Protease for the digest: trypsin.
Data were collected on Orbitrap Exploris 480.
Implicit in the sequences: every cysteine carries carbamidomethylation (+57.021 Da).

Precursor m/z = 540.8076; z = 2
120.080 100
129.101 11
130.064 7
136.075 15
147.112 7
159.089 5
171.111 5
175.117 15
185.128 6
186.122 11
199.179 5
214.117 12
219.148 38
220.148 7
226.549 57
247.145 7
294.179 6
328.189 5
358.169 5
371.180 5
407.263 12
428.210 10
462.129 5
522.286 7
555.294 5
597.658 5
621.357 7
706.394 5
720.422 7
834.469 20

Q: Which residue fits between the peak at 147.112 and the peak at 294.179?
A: Gap: 147.067 | Match: phenylalanine (F) | Residue mass: 147.068

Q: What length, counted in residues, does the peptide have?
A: 9 amino acid residues.

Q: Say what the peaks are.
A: y1 +K at 147.112, y2 +F at 294.179, y3 +L at 407.263, y4 +D at 522.286, y5 +V at 621.357, y6 +V at 720.422, y7 +N at 834.469, b2 +FV at 247.145, y1-H2O at 129.101, a2 at 219.148, internal VN-CO at 186.122, internal VN at 214.117, internal NVVD at 428.210, F immonium at 120.080

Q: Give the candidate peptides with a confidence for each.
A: FVNVVDLFK (0.99)

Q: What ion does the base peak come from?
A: Peak m/z 120.080 -> F immonium: the immonium ion of phenylalanine.

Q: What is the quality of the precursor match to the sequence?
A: The m/z should be 540.8080 in theory, so the error is -0.8 ppm.